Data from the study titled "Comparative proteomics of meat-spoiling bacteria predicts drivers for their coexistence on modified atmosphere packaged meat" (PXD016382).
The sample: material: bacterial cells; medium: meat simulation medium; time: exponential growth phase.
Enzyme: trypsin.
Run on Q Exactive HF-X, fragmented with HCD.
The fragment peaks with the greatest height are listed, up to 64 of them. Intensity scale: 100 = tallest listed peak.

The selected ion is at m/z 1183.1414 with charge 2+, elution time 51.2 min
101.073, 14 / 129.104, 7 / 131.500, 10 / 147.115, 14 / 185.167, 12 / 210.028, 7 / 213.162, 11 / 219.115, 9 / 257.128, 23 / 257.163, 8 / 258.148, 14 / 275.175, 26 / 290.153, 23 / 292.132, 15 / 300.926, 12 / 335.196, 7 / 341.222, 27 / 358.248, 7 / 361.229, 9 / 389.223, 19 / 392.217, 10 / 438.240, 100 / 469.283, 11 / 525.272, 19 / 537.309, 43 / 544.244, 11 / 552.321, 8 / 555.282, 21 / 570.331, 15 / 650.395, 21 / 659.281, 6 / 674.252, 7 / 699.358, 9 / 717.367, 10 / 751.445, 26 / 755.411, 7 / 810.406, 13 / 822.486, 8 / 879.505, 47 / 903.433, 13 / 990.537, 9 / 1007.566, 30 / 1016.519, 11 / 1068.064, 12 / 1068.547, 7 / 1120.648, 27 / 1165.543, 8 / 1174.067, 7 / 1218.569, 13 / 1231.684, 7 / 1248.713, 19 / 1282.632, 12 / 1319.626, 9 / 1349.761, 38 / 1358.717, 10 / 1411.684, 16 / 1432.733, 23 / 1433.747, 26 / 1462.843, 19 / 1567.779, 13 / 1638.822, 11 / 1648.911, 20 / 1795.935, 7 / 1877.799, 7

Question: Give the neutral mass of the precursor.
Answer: 2364.268 Da, where the mass equals 2 times (m/z − 1.00728).

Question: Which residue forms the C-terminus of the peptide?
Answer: K = lysine.

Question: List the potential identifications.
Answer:
1. VIQQTM(+15.99)GELTQLQGATLVYQK (very strong)

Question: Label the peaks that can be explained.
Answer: y3 at 438.24 | y8 at 879.51 | y4 at 537.31 | y12 at 1349.76 | y9 at 1007.57 | b3 at 341.22 | y10 at 1120.65 | y6 at 751.45 | y2 at 275.18 | internal-QQ at 257.13 | y5 at 650.40 | y15 at 1648.91 | y11 at 1248.71 | y13 at 1462.84 | internal-YQ at 292.13 | b5 at 570.33 | y1 at 147.12 | Imm-Q at 101.07 | y2-NH3 at 258.15 | b8 at 903.43 | a2 at 185.17 | y19-H2O(2+) at 1068.06 | b9 at 1016.52 | b4 at 469.28 | b2 at 213.16 | b6 at 717.37 | b12 at 1358.72 | b6-H2O at 699.36 | y9-NH3 at 990.54 | y7 at 822.49 | y2-H2O at 257.16 | b5-H2O at 552.32 | y1-H2O at 129.10 | y19-NH3(2+) at 1068.55 | y11-NH3 at 1231.68 | y16 at 1795.94